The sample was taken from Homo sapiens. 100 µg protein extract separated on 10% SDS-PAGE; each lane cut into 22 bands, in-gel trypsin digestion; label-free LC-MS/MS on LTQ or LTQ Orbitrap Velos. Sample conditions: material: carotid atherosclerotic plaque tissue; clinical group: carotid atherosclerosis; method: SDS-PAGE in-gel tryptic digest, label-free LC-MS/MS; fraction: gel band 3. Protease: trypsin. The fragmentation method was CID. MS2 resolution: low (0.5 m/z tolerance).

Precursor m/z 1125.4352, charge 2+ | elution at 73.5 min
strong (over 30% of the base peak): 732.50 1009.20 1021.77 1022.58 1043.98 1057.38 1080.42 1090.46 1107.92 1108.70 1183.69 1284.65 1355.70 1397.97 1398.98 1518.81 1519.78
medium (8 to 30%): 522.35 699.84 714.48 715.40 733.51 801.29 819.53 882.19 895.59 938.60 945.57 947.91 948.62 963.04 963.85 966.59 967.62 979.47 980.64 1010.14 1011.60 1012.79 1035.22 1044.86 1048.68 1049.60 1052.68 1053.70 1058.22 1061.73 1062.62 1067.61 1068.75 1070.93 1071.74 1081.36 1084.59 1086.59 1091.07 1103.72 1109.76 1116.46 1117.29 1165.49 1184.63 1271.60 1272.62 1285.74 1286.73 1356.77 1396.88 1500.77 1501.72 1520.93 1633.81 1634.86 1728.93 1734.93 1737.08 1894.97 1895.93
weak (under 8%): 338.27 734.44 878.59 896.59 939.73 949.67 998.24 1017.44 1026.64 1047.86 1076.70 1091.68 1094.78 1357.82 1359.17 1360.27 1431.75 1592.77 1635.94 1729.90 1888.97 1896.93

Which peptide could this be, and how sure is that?
#1 HAFC[Carbamidomethyl]TDYATGFC[Carbamidomethyl]C[Carbamidomethyl]HC[Carbamidomethyl]QSK: 99%

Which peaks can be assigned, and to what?
b(3)-H2O+ (338.27), y(4)+ (522.35), b(6)-H2O+ (714.48), b(6)+ (732.50), b(6)+ isotope (733.51), y(6)+ (819.53), b(7)-NH3+ (878.59), b(7)+ (895.59), b(7)+ isotope (896.59), a(8)+ (938.60), b(8)-H2O+ (948.62), b(8)-H2O+ isotope (949.67), b(8)+ (966.59), b(8)+ isotope (967.62), y(7)+ (979.47), y(7)+ isotope (980.64), b(16)++ (1009.20), y(16)++ (1021.77), b(17)++ (1052.68), y(17)++ (1057.38), b(9)+ (1067.61), b(9)+ isotope (1068.75), parent-H2O++ (1116.46), y(9)+ (1183.69), y(9)+ isotope (1184.63), b(11)+ (1271.60), b(11)+ isotope (1272.62), y(10)+ (1284.65), y(10)+ isotope (1285.74), y(11)+ (1355.70), y(11)+ isotope (1356.77), b(12)+ (1431.75), y(12)-H2O+ (1500.77), y(12)+ (1518.81), y(12)+ isotope (1519.78), y(13)+ (1633.81), y(13)+ isotope (1634.86), b(14)+ (1728.93), b(14)+ isotope (1729.90), y(14)+ (1734.93), b(15)+ (1888.97), y(15)+ (1894.97), y(15)+ isotope (1895.93)